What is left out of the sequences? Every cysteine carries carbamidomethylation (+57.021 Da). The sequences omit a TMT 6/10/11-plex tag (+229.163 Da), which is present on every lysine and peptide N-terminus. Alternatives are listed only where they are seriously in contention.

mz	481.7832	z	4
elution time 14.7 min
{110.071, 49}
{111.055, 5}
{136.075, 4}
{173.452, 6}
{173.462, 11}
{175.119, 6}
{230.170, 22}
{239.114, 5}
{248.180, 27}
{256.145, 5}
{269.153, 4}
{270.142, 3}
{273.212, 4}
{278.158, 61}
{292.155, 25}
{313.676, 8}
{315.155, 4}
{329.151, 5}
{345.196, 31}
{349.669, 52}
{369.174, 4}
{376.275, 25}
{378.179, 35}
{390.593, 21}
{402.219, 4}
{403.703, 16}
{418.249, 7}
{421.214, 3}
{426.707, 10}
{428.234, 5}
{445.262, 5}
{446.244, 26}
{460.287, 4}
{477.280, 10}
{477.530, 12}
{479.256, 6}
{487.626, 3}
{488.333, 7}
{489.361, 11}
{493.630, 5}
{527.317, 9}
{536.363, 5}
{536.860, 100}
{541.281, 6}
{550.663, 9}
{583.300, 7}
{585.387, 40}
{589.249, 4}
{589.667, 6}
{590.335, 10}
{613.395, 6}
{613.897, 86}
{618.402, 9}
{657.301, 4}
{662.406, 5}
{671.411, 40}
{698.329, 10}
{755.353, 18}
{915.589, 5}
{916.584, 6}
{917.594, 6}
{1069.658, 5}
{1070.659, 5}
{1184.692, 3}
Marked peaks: 110.07 -> H immonium, 230.17 -> tag ion, 239.11 -> int. TH, 292.16 -> b3(2+), 345.20 -> b1, 349.67 -> b4(2+), 369.17 -> b5-H2O(2+), 376.28 -> y1, 378.18 -> b5(2+), 390.59 -> y6(3+), 418.25 -> a2, 426.71 -> b6(2+), 428.23 -> b2-H2O, 446.24 -> b2, 477.28 -> prec-H2O(4+), 477.53 -> prec-NH3(4+), 479.26 -> b9(3+), 488.33 -> y4(2+), 489.36 -> y2, 493.63 -> y9(3+), 527.32 -> y10(3+), 536.86 -> y5(2+), 583.30 -> b3, 585.39 -> y6(2+), 613.90 -> y7(2+), 618.40 -> y3, 662.41 -> y8-H2O(2+), 671.41 -> y8(2+), 698.33 -> b4, 755.35 -> b5
First choice: DTHDGPPKEIK
Reliability: 99%
Modifications: only the fixed ones
Chemical formula: C77[13C]12H145N18[15N]3O25
Precursor mass error: +0.1 ppm
Share of listed intensity explained: 72%
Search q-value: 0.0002
Source protein: Coiled-coil domain-containing protein 83 (CCDC83, Q8IWF9)
Neutral mass: 1923.104 Da
Order taken from the database: none

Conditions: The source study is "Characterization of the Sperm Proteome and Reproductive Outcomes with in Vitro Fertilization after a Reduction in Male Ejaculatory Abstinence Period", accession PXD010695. Material from Homo sapiens was analysed. The digest was prepared with trypsin. The mass spectrometer used was Orbitrap Fusion, with HCD as the fragmentation method.